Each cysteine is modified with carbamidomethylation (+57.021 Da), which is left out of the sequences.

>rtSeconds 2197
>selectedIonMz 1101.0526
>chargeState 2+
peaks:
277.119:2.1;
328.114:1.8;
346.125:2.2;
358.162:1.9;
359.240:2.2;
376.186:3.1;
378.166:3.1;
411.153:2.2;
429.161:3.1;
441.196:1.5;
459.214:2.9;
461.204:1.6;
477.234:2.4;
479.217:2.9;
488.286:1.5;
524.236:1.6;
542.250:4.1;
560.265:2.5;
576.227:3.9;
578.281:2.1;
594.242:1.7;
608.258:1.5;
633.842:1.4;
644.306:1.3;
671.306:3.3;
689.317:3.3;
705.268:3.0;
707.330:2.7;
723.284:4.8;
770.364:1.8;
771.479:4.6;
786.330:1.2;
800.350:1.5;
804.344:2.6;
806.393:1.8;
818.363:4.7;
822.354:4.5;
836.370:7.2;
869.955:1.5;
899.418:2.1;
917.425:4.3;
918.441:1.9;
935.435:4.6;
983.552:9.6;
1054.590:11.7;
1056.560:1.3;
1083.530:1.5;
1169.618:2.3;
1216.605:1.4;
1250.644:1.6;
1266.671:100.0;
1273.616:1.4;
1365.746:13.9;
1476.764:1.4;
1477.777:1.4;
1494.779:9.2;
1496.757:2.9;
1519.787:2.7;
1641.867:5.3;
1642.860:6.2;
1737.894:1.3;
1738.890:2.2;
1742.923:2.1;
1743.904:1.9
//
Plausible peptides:
1. IDETTFEVPDAPDALVEALR (secure, 99%)
Mods: none
Calculated monoisotopic mass: 2200.0899 Da
Cleavages seen: 12 of 19
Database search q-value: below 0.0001
Organism: Myxococcus xanthus
Neutral mass: 2200.091 Da
Fragment assignments: 277.119 internal FE | 328.114 internal DET-H2O | 346.125 internal DET | 358.162 b3 | 359.240 y3 | 376.186 internal FEV | 378.166 internal TFE | 441.196 b4-H2O | 459.214 b4 | 477.234 internal TFEV | 479.217 internal ETTF | 488.286 y4 | 542.250 b5-H2O | 560.265 b5 | 633.842 y12++ | 689.317 b6-H2O | 707.330 b6 | 771.479 y7 | 818.363 b7-H2O | 836.370 b7 | 917.425 b8-H2O | 935.435 b8 | 983.552 y9 | 1054.590 y10 | 1169.618 y11 | 1266.671 y12 | 1365.746 y13 | 1476.764 y14-H2O | 1477.777 y14-NH3 | 1494.779 y14 | 1641.867 y15 | 1642.860 y15 iso1 | 1742.923 y16

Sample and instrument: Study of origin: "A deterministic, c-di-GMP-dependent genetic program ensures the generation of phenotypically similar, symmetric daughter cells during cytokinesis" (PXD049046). Taxon: Myxococcus xanthus. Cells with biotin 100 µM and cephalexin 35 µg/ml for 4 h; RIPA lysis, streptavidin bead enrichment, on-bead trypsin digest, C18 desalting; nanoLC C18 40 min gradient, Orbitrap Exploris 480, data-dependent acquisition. Recorded for this sample: material: cells; treatment: biotin 100 µM and cephalexin 35 µg/ml; time: 4 h; medium: 1% CTT liquid medium; extract: streptavidin enrichment of biotinylated proteins, on-bead tryptic digest. The protease used was trypsin. Precursors were fragmented using HCD; instrument: Orbitrap Exploris 480.